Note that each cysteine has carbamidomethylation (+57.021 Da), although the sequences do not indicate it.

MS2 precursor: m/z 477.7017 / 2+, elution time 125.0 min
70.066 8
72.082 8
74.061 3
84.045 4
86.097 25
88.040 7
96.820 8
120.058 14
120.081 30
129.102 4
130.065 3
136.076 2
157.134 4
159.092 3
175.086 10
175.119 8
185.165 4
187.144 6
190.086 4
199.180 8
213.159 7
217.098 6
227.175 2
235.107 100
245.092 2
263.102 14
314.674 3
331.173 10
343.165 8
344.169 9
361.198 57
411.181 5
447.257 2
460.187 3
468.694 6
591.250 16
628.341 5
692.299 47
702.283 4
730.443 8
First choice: DFTDDWR
Probability: 0.95
Modified residues: none
Formula: C42H55N11O15
Mass error: +1.0 ppm
Intensity explained: 64%
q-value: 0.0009
Precursor neutral mass: 953.389 Da
Order not fixed by the main ion series: D1-F2
Identified fragments: a2 235.107; y2 361.198; y5 692.299; immonium F 120.081; y4 591.250; b2 263.102; y2-17 344.169; y1 175.119; a1 88.040; precursor-18^2+ 468.694; y6-18^2+ 411.181; immonium T 74.061; immonium W 159.092; b2-18 245.092

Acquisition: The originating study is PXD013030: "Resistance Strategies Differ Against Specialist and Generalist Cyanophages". Sample details: organism: Synechococcus; treatment: uninfected. The proteins underwent trypsin digestion. MS/MS on Q Exactive, fragmentation by HCD.